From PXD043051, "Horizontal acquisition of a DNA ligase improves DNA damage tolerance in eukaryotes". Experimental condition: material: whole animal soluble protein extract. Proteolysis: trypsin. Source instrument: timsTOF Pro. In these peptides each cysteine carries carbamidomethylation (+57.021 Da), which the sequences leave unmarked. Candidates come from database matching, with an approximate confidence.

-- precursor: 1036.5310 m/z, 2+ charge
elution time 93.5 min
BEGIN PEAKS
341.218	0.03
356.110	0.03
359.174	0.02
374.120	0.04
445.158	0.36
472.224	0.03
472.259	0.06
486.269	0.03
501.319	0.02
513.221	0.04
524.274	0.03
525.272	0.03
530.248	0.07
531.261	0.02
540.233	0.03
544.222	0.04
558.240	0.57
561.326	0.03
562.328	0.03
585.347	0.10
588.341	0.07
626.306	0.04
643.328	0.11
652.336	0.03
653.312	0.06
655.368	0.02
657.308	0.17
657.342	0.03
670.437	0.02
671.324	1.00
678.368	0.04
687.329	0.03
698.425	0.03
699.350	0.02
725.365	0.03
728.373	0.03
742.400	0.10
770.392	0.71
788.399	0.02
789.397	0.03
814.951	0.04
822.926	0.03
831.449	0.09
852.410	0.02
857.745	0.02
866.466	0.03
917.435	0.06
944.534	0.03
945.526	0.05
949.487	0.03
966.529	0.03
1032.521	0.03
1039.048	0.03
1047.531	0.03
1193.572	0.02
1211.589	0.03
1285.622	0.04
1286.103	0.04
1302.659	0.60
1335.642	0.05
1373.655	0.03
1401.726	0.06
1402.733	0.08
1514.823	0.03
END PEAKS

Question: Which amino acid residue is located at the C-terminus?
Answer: That is arginine (R).

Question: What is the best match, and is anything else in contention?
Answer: DEEALLVPTCLGWSNVLR (0.99)

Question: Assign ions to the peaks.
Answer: {"y4": 501.319, "y5": 588.341, "y7": 831.449, "y8": 944.534, "y11": 1302.659, "y12": 1401.726, "y13": 1514.823, "b3": 374.120, "b4": 445.158, "b5": 558.240, "b6": 671.324, "b7": 770.392, "y11-NH3": 1285.622, "y11-NH3^2+": 643.328, "b3-H2O": 356.110, "b5-H2O": 540.233, "b6-H2O": 653.312, "a5": 530.248, "a7": 742.400, "internal PTCL": 472.224, "y12 13C": 1402.733}

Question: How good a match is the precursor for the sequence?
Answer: A theoretical m/z of 1036.5277 puts the error at +3.2 ppm.

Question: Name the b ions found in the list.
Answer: b3, b4, b5, b6 and b7.